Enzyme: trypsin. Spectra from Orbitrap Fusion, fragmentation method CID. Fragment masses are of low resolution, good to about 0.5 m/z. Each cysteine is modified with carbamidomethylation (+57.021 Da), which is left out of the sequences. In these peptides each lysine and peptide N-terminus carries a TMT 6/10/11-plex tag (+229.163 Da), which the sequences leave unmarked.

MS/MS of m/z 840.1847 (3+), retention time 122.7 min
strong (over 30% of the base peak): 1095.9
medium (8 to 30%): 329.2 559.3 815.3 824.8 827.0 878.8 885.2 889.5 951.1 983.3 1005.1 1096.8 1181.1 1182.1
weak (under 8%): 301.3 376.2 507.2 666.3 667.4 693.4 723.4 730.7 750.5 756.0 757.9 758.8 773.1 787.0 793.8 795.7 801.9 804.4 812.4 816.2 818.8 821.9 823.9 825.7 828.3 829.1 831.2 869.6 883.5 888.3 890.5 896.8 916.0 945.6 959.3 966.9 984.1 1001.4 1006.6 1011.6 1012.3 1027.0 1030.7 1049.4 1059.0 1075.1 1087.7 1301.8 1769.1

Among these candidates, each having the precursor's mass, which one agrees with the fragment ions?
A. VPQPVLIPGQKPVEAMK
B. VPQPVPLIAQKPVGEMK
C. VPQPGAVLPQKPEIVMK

Option B, VPQPVPLIAQKPVGEMK. How many b and y ions does each candidate match? 11 for A, 13 for B and 8 for C.

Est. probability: 99%
Peak identities: {"a1": 301.3, "b1": 329.2, "y1": 376.2, "y2": 507.2, "y4": 693.4, "y9 2+": 723.4, "b5": 750.5, "b11 2+": 815.3, "y12 2+": 885.2, "y6": 889.5, "y6 M+1": 890.5, "y14 2+": 983.3, "b15 2+": 1006.6, "y16 2+": 1095.9, "y12": 1769.1}